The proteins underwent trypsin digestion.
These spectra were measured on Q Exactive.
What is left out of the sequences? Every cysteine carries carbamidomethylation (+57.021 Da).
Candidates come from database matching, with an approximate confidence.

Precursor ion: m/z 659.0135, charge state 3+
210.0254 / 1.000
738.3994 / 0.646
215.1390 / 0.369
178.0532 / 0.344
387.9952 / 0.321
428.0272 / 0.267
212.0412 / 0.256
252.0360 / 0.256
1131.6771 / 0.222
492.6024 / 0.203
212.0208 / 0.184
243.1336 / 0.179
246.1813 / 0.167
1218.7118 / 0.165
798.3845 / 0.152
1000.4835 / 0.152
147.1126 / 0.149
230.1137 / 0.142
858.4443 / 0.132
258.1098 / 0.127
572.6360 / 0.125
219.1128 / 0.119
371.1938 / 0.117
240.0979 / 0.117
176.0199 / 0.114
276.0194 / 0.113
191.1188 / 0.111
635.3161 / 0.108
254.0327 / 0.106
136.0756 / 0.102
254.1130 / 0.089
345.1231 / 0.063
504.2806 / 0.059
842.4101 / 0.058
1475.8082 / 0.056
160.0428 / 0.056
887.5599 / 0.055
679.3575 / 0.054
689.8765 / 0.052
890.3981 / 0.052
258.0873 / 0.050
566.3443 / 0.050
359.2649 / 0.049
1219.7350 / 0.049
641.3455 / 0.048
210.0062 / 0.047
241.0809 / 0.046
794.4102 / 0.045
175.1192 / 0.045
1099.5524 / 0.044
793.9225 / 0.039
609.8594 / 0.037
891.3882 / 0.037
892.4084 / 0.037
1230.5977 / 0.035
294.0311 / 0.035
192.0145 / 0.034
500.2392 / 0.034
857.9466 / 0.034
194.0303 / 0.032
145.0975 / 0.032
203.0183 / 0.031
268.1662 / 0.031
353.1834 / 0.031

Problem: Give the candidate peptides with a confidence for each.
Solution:
1. LEQEPCSPFSAKEIIVK, probability 0.99

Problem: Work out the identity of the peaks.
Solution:
- y1, 147.1126
- a2, 215.1390
- b2, 243.1336
- y2, 246.1813
- internal-PCS, 345.1231
- b3-H2O, 353.1834
- y3, 359.2649
- b3, 371.1938
- b4, 500.2392
- y10++, 566.3443
- y11++, 609.8594
- y12++, 689.8765
- y13++, 738.3994
- y14-H2O++, 793.9225
- y14-NH3++, 794.4102
- y15-H2O++, 857.9466
- y15-NH3++, 858.4443
- y8, 887.5599
- y10, 1131.6771
- y11, 1218.7118
- y13, 1475.8082

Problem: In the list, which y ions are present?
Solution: y1, y2, y3, y8, y10, y11, y12 and y13.

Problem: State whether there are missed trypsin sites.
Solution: After K12; 1 in total.